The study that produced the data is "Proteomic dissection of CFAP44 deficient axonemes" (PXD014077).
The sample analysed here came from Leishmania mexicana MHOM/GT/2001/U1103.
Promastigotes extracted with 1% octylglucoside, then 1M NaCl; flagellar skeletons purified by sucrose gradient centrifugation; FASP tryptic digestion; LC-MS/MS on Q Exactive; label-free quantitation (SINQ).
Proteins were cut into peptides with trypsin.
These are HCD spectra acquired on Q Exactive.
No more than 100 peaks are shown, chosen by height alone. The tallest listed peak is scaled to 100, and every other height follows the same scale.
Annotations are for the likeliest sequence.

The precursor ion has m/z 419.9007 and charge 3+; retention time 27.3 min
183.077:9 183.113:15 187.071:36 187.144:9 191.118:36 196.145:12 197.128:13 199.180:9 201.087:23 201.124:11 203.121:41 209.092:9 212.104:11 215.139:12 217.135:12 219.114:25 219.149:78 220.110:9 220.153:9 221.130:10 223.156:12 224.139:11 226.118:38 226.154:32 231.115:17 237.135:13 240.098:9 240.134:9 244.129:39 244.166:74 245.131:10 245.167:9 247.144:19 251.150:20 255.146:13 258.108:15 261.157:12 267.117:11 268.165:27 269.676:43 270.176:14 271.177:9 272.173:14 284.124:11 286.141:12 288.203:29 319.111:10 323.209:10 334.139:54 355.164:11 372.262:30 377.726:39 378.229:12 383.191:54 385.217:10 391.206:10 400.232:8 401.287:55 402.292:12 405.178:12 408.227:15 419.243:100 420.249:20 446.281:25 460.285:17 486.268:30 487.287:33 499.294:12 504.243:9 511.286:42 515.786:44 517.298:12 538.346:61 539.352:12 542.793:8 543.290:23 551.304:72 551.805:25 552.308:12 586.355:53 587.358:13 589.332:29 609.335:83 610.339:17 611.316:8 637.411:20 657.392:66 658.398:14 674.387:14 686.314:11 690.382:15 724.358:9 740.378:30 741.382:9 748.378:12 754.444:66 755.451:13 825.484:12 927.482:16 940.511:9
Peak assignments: 219.15 [a2], 244.17 [y2], 657.39 [y6], 754.44 [y7], 334.14 [int FAD], 383.19 [int PAVD], 586.36 [y5], 511.29 [int PAVDK], 377.73 [y7^2], 487.29 [y4], 226.15 [y2-H2O], 372.26 [y3], 268.17 [int PAV], 247.14 [b2], 258.11 [int ADA], 658.40 [y6 isotope], 587.36 [y5 isotope], 755.45 [y7 isotope], 378.23 [y7^2 isotope], 286.14 [int AVD], 405.18 [int FADA], 825.48 [y8], 284.12 [int DAP], 355.16 [int ADAP], 940.51 [y9], 220.15 [a2 isotope], 504.24 [b5], 240.13 [int APA], 245.17 [y2 isotope]
Call: VFADAPAVDKPK (secure, 99%)
Error: +3.0 ppm; Explained intensity: 36%